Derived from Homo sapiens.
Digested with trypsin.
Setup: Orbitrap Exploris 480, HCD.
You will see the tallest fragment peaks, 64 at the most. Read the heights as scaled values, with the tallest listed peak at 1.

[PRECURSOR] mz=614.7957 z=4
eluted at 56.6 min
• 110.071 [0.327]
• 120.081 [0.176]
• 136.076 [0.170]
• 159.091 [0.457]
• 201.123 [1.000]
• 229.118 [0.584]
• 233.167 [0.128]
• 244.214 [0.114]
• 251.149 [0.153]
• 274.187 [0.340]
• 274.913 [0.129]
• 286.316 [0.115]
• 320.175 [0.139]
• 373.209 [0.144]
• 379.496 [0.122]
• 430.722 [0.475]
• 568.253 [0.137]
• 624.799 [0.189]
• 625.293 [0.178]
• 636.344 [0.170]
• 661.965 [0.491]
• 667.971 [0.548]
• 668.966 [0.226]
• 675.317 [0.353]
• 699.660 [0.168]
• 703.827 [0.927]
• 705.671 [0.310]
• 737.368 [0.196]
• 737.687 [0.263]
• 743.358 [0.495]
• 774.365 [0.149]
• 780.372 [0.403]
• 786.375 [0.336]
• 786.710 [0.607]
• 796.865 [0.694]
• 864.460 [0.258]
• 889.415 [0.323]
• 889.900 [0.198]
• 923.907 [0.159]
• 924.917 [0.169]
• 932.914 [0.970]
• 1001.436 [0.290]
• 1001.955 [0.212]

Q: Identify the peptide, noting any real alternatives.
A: VEILHSGQWGTIC(+57.02)DDRWEVR 0.99

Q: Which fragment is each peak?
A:
110.07: immonium H
159.09: immonium W
201.12: a2
229.12: b2
251.15: internal LH
274.19: y2
373.21: y5(2+)
430.72: y6(2+)
568.25: y8(2+)
624.80: y9(2+)
667.97: y16(3+)
675.32: y10(2+)
703.83: y11(2+)
705.67: y17(3+)
743.36: y18(3+)
786.38: y19(3+)
786.71: y19(3+) iso1
796.87: y12(2+)
864.46: b8
889.42: y14(2+)
923.91: y15-H2O(2+)
932.91: y15(2+)

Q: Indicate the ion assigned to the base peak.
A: The ion a2 gives the peak at m/z 201.123; it corresponds to the first 2 residues (VE), charge 1+, minus CO.

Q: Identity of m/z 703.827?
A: The ion observed at m/z 703.827 is y11(2+). It represents the last 11 residues (GTICDDRWEVR), charge 2+.